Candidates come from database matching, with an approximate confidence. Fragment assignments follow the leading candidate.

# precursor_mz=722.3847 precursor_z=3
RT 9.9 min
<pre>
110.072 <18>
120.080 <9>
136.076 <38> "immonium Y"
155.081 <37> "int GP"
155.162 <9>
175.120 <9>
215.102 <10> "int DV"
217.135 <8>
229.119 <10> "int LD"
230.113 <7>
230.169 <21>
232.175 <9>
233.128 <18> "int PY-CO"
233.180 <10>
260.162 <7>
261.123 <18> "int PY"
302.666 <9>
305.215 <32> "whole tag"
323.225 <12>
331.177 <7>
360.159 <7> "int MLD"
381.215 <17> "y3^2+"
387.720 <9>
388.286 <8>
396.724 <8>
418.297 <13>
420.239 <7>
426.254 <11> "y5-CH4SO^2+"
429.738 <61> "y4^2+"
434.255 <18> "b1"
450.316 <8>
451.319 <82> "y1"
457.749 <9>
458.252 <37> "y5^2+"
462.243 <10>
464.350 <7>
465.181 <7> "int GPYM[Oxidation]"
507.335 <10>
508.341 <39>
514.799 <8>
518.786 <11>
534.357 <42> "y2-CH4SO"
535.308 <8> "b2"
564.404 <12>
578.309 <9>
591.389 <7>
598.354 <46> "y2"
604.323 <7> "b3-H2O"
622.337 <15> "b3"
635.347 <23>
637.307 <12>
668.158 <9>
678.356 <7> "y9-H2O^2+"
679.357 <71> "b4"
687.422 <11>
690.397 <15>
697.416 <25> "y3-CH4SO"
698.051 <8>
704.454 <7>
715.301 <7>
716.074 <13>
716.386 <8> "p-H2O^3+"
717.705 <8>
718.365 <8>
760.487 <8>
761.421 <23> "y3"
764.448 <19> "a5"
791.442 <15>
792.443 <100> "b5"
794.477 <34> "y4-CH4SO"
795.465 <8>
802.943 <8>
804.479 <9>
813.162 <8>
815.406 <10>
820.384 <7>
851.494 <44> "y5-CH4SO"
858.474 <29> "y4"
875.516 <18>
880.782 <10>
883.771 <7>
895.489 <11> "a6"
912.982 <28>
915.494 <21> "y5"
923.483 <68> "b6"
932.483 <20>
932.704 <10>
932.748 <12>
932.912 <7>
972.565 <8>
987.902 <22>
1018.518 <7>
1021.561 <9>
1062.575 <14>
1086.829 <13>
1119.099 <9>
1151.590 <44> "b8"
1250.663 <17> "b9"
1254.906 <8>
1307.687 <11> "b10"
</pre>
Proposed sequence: [TMTpro]-ETSGLMLDVGPYM[Oxidation]K[TMTpro] (99%)
Mods: a TMTpro tag on the N-terminus, oxidation on M13 and a TMTpro tag on K14
Molecular formula: C83[13C]14H159N17[15N]4O29S2
Calculated mass: 2164.1405 Da
Explained intensity: 60%
Cleavages seen: 12 of 13
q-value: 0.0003
Protein's organism: Homo sapiens
Precursor neutral mass: 2164.132 Da
Order not fixed by the main ion series: L7-D8

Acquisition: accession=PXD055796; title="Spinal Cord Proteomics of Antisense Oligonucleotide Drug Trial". The material is from Homo sapiens. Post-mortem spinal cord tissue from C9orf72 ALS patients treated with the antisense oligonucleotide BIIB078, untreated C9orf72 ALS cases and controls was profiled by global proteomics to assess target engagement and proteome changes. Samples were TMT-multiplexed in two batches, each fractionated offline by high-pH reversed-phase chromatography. Recorded for this sample: run type: fraction series; material: spinal cord tissue; extract: high-pH reversed-phase peptide fraction; fraction: 87. Cleaved with trypsin. The peptide ions were fragmented by HCD; the mass spectrometer was Orbitrap Astral.